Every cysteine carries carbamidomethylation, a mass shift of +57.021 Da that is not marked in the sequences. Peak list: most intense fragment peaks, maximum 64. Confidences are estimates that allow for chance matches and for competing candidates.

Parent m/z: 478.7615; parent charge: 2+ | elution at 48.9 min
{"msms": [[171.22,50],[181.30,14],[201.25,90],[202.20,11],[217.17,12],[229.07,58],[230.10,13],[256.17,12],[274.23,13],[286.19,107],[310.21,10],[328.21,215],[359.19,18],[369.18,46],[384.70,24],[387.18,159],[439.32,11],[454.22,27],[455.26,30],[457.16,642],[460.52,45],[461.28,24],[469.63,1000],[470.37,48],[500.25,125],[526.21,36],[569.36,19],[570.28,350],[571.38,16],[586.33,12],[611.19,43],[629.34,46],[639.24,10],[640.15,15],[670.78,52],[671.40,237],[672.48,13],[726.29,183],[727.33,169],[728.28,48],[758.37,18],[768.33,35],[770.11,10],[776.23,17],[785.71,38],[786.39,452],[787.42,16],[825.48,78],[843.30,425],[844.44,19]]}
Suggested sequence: IGDTIEFR[Label:13C(6)]
Certainty: 0.99
PTMs: a heavy SILAC label on R8
Elemental formula: C36[13C]6H67N11O14
Calculated mass: 955.5070 Da
Explained intensity: 79%
Backbone bonds with an ion: 6 of 7
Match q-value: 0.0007
From protein: NADH-cytochrome b5 reductase 3 (Cyb5r3, Q9DCN2)
Residues: 136-143
Species: Mus musculus
Precursor neutral mass: 955.508 Da
Order taken from the database: F7-R8
Annotation: 171.22 b2 | 286.19 b3 | 328.21 y2 | 369.18 b4-H2O | 384.70 y6-H2O 2+ | 387.18 b4 | 457.16 y3 | 469.63 prec-H2O 2+ | 500.25 b5 | 570.28 y4 | 571.38 y4 iso1 | 611.19 b6-H2O | 629.34 b6 | 671.40 y5 | 672.48 y5 iso1 | 768.33 y6-H2O | 786.39 y6 | 787.42 y6 iso1 | 825.48 y7-H2O | 843.30 y7 | 844.44 y7 iso1

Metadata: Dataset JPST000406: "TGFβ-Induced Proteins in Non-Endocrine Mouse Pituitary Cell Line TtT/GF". The sample was sourced from Mus musculus. Digestion was done with trypsin. For these measurements the instrument was LTQ Orbitrap. Fragment masses are of low resolution, good to about 0.5 m/z.